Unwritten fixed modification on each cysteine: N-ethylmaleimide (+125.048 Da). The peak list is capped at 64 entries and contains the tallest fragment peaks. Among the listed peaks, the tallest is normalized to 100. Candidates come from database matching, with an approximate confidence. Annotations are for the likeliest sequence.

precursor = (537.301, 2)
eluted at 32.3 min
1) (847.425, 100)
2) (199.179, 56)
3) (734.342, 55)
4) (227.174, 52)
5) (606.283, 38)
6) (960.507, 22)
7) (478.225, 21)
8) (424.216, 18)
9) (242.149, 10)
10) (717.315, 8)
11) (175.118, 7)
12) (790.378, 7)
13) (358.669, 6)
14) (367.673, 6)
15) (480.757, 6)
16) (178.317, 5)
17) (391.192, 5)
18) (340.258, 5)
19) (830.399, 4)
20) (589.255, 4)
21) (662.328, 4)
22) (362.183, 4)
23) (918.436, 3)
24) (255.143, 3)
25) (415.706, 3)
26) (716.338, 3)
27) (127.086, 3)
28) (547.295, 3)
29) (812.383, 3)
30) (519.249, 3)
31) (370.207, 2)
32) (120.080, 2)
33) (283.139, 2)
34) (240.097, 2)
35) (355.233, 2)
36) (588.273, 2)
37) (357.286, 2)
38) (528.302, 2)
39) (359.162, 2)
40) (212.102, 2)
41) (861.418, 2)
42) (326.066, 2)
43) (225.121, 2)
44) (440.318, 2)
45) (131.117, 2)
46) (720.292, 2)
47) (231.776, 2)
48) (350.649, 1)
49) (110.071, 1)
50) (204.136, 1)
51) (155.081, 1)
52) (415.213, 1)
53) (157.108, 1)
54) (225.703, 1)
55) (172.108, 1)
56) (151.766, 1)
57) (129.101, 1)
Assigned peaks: 847.425 [y7], 199.179 [a2], 734.342 [y6], 227.174 [b2], 606.283 [y5], 960.507 [y8], 478.225 [y4], 424.216 [y7++], 242.149 [internal LQ], 717.315 [y6-NH3], 175.118 [y1], 358.669 [y6-H2O++], 367.673 [y6++], 480.757 [y8++], 391.192 [y3], 340.258 [b3], 830.399 [y7-NH3], 589.255 [y5-NH3], 415.706 [y7-NH3++], 370.207 [internal LQQ], 355.233 [internal LLQ], 588.273 [y5-H2O], 359.162 [y6-NH3++], 415.213 [y7-H2O++], 157.108 [y1-H2O]
Top candidate: ILLQQSSER
ID confidence: 0.99
Other candidates: none
Formula: C45H80N14O16
Explained intensity: 86%
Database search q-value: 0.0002
Measured neutral mass: 1072.587 Da

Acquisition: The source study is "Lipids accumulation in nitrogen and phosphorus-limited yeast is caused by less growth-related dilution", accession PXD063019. Species in the dataset: Yarrowia lipolytica and Rhodotorula toruloides. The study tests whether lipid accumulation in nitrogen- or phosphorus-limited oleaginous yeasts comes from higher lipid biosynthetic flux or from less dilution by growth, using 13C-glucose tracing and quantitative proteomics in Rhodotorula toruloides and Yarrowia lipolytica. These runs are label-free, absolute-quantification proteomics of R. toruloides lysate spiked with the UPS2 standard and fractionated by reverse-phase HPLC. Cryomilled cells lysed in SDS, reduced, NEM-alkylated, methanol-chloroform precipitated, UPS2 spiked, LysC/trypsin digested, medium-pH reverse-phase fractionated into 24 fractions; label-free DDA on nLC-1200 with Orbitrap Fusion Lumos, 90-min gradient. The sample: strain: IFO0880; material: cells; method: label-free data-dependent acquisition, Orbitrap Fusion Lumos. For digestion, trypsin was used. The data were collected using HCD fragmentation.